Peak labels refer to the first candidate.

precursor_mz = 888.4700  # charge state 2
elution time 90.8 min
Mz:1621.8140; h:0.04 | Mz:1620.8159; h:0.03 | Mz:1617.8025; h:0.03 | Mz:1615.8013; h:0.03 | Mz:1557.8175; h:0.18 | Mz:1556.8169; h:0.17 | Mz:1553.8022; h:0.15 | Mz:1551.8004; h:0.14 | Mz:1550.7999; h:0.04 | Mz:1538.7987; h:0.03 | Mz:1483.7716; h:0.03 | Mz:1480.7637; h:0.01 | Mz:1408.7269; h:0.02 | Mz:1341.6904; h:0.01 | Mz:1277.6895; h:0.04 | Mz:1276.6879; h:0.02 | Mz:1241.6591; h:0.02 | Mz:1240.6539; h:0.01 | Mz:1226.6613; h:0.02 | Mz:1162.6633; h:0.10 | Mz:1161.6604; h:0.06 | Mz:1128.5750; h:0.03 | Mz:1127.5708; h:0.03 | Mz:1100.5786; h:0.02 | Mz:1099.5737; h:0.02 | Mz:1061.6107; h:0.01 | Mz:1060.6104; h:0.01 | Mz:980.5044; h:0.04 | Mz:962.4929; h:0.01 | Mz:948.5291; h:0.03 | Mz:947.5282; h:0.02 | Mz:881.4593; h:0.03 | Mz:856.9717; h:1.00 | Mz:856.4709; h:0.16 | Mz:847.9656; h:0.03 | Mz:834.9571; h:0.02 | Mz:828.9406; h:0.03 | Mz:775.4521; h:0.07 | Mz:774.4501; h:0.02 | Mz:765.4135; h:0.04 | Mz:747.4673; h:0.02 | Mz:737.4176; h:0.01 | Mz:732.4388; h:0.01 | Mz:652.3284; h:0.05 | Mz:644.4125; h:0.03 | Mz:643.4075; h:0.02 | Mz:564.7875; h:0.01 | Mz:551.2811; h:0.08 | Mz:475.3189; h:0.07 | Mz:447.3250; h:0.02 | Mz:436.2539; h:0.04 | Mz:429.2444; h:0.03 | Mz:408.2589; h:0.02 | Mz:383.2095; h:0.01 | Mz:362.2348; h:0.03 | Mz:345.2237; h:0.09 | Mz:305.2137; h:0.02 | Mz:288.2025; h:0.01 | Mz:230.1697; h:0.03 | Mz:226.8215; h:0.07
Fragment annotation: y2 (288.2025) | cleaved tag (305.2137) | a1 (408.2589) | b1 (436.2539) | b2 (551.2811) | b3 (652.3284) | y6-CH4SO (732.4388) | a4 (737.4176) | b4 (765.4135) | precursor-CH4SO++ (856.4709) | y8-CH4SO (947.5282) | b6-H2O (962.4929) | b6 (980.5044) | y9-CH4SO (1060.6104) | y9-CH4SO M+1 (1061.6107) | a7 (1099.5737) | a7 M+1 (1100.5786) | b7 (1127.5708) | b7 M+1 (1128.5750) | y10-CH4SO (1161.6604) | b8 (1240.6539) | y11-CH4SO (1276.6879) | b9 (1341.6904)
Ranking:
1) [+304.2071]-MDTISQFLTM[+15.9949]IR: 0.90
Chemical formula: C71[13C]7H131N17[15N]2O23S2
Error: -1.6 ppm
Intensity explained: 21%
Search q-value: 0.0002
Source protein: Small ribosomal subunit protein uS8 (rpsH, Q6MJ26)
Species: Bdellovibrio bacteriovorus
Measured neutral mass: 1774.925 Da

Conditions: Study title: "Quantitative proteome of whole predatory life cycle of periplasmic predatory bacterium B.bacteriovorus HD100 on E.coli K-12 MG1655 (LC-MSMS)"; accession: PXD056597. The analysed material came from Bdellovibrio bacteriovorus HD100. Sample details: strain: HD100 and K-12 MG1655; material: cell pellet; genotype: wild type; medium: Ca/HEPES buffer. The peptides come from proteins digested with trypsin. Run on Orbitrap Fusion Lumos.